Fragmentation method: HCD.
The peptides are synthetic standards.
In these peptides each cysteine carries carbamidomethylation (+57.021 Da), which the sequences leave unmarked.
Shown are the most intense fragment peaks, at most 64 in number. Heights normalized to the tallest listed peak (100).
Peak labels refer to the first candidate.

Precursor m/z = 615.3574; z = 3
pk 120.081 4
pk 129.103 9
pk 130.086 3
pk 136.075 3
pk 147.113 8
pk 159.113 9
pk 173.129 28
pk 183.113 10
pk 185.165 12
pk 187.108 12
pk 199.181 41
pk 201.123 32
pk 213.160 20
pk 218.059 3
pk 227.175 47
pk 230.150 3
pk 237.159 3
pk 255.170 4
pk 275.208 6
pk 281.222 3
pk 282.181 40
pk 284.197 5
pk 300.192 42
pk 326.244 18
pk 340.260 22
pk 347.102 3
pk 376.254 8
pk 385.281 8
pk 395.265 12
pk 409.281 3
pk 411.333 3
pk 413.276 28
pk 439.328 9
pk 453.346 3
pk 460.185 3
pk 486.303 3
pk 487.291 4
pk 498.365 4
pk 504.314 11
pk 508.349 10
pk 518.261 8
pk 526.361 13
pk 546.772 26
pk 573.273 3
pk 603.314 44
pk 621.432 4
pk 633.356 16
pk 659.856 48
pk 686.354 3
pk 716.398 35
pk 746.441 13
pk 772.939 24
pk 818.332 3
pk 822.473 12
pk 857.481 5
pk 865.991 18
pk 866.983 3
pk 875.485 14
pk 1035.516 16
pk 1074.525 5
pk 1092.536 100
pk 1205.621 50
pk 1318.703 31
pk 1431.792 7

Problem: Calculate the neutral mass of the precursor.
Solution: 1843.050 Da, from (m/z − 1.00728) × 3.

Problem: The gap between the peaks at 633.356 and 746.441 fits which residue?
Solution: The residue matching the gap of 113.085 is leucine or isoleucine (L/I), residue mass 113.084.

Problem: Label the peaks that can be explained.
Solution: 1092.536 [y9]; 1205.621 [y10]; 659.856 [y11^2]; 227.175 [internal LI]; 603.314 [y10^2]; 300.192 [b3]; 199.181 [internal LI-CO]; 282.181 [b3-H2O]; 716.398 [y12^2]; 201.123 [b2]; 1318.703 [y11]; 413.276 [b4]; 173.129 [a2]; 546.772 [y9^2]; 772.939 [y13^2]; 340.260 [internal LIL]; 213.160 [internal VL]; 326.244 [internal VLI]; 865.991 [y15^2]; 1035.516 [y8]; 633.356 [y5]; 875.485 [y7]; 526.361 [b5]; 746.441 [y6]; 395.265 [b4-H2O]; 822.473 [y14^2]; 187.108 [internal SV]; 185.165 [internal VL-CO]; 504.314 [y4]; 508.349 [b5-H2O]; 183.113 [b2-H2O]; 159.113 [internal SV-CO]; 439.328 [internal VLIL]; 129.103 [y1-H2O]; 376.254 [y3]; 147.113 [y1]; 385.281 [a4]; 518.261 [y8^2]; 1431.792 [y12]; 275.208 [y2]; 284.197 [internal LLG]; 1074.525 [y9-H2O]; 857.481 [y7-H2O]; 621.432 [b6-H2O]; 498.365 [a5]; 487.291 [y4-NH3]; 460.185 [internal LGCE]; 130.086 [y1-NH3]; 453.346 [internal LILL]; 230.150 [internal TK]; 486.303 [y4-H2O]; 347.102 [internal GCE]; 218.059 [internal GC]

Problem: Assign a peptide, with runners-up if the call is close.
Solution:
  ISVLILLGCELEQTKK (confidence 99%)

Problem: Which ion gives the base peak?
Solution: Identity of m/z 1092.536: y9 - the last 9 residues (GCELEQTKK), charge 1+.

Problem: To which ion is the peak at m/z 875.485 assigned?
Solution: The signal at m/z 875.485 corresponds to y7, namely the last 7 residues (ELEQTKK), charge 1+.